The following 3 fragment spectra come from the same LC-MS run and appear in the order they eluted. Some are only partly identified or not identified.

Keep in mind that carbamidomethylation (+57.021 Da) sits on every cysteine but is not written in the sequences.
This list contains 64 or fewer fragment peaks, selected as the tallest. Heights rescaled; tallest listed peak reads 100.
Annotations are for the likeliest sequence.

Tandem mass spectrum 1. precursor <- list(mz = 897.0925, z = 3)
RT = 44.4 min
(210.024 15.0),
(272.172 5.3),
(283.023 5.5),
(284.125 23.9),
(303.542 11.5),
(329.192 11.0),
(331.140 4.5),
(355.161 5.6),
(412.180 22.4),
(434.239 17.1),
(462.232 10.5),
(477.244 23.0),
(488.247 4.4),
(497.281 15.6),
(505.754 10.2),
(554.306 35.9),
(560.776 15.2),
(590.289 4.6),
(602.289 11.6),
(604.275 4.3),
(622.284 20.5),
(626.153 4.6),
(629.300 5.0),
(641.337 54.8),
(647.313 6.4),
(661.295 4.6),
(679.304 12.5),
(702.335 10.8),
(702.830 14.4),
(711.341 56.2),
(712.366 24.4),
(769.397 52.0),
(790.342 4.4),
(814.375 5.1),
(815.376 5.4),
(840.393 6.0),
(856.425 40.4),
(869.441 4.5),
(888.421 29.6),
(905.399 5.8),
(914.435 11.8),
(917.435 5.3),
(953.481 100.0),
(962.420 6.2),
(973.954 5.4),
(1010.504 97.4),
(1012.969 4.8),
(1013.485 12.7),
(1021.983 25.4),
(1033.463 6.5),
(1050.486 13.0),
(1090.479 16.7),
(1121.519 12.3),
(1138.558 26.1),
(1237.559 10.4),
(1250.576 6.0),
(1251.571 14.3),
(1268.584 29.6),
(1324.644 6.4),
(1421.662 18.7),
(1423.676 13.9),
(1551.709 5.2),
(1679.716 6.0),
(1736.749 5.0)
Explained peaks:
  953.481 y11
  1010.504 y12
  711.341 y16++
  641.337 y7
  769.397 y9
  856.425 y10
  554.306 y6
  888.421 y20++
  1268.584 b14
  1138.558 y13
  1021.983 y23++
  712.366 y8
  284.125 int PGE
  477.244 y11++
  412.180 int PGEQ
  1421.662 y16
  434.239 a5
  497.281 y5
  560.776 y13-H2O++
  702.830 y16-NH3++
  1251.571 b14-NH3
  1050.486 y24++
  1013.485 y23-NH3++
  1121.519 y13-NH3
  914.435 b10
  329.192 y3
  702.335 y16-H2O++
  462.232 b5
  505.754 y12++
  1324.644 y15
  647.313 b7
  840.393 b9-NH3
  1250.576 b14-H2O
  355.161 int PP(ox)GS
  272.172 y2
  1551.709 b17
  629.300 b7-H2O
  1012.969 y23-H2O++
  590.289 b6
  331.140 b4-H2O
Likeliest peptide: GFSGLQGPP(ox)GPP(ox)GSPGEQGPSGASGPAGPR [likely]

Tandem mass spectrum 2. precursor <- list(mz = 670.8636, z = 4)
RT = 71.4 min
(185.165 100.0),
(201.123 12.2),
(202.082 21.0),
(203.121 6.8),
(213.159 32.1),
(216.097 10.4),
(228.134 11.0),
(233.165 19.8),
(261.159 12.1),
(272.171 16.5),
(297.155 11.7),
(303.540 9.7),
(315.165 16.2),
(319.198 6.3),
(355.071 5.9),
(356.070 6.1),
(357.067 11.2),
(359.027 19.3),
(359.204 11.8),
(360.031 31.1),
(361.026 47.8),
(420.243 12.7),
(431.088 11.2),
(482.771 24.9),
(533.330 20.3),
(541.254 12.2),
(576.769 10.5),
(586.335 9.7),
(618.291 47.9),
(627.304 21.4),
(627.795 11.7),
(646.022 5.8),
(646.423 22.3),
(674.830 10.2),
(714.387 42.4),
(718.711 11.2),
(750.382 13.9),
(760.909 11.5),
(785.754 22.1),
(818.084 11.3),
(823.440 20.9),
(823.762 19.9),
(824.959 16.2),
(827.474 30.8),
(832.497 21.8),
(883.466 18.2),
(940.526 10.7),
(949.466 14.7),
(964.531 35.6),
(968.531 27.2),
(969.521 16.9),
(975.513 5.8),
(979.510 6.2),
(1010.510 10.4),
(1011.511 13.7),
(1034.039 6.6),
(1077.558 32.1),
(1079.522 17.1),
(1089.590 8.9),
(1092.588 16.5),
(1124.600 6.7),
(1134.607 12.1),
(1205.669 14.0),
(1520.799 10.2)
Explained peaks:
  185.165 a2
  714.387 y6
  964.531 y8
  213.159 b2
  827.474 y7
  482.771 y8++
  272.171 y2
  1092.588 y9
  824.959 y14++
  315.165 int NLS
  1205.669 y10
  359.204 y3
  297.155 int NLS-H2O
  760.909 y13++
  228.134 y4-NH3++
  1520.799 y13
  586.335 y5
Likeliest peptide: VIN(deam)SLSMGINKSEVLQHIQNLSPR at M+2 [toss-up]; VINSLSMGIN(deam)KSEVLQHIQNLSPR at M+2 [long shot]; VINSLSMGINKSEVLQHIQNLSPR at M+3 [long shot]
Either deamidation, or the instrument picked a heavier isotope.
Protein: Collagen alpha-6(VI) chain (COL6A6, A6NMZ7)
Location: 279-302

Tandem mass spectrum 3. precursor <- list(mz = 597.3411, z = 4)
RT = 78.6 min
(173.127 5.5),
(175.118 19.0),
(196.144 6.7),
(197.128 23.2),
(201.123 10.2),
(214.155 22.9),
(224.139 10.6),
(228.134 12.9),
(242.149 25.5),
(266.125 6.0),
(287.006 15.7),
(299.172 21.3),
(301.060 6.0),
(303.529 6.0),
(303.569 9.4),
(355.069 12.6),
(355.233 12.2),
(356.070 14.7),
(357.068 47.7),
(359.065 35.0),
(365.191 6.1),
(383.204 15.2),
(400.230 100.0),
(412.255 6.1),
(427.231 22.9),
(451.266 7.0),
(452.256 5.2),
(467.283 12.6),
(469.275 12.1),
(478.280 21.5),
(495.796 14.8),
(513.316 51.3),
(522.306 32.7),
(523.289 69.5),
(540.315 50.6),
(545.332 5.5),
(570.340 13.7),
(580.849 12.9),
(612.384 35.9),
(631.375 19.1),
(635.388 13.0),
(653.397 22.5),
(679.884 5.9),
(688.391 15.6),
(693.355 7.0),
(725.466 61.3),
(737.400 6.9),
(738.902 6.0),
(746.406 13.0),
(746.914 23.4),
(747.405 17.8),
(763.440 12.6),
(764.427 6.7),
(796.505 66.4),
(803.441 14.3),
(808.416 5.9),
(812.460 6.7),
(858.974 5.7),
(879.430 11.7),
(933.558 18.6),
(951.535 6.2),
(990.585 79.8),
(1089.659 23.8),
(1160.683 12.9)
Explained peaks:
  400.230 y4
  990.585 y10
  523.289 b5-NH3
  796.505 y8
  725.466 y7
  513.316 y5
  540.315 b5
  612.384 y6
  522.306 b5-H2O
  242.149 b2
  1089.659 y11
  427.231 int NALQ
  214.155 a2
  653.397 b6
  299.172 int INA
  631.375 y13++
  175.118 y1
  933.558 y9
  688.391 y14++
  383.204 y4-NH3
  495.796 y10++
  635.388 b6-H2O
  580.849 y12++
  1160.683 y12
  228.134 int IN
  467.283 y9++
  763.440 b7-H2O
  355.233 b3
  469.275 b4
  224.139 b2-H2O
  451.266 b4-H2O
  737.400 y15-NH3++
  764.427 b7-NH3
  365.191 int AVGH
  412.255 int LINA
  266.125 int GHA
  679.884 y14-NH3++
  545.332 y11++
  452.256 b4-NH3
Likeliest peptide: QLINALQIN(deam)NTAVGHALVLPAGR at M+2 [likely]; QLINALQINNTAVGHALVLPAGR at M+3 [long shot]; QLINALQINN(deam)TAVGHALVLPAGR at M+2 [long shot]
Either deamidation, or the instrument picked a heavier isotope.
Protein: Collagen alpha-3(VI) chain (COL6A3, P12111)
Location: 2550-2572

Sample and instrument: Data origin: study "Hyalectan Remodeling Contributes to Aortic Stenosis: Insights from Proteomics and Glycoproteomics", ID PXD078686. Sample from Homo sapiens. Conditions of this sample: material: aortic valve leaflet; extract: 4 M guanidine hydrochloride extract (core matrisome), deglycosylated. Enzymatic digestion was performed using trypsin. The instrument was Q Exactive HF, and the fragmentation method was HCD.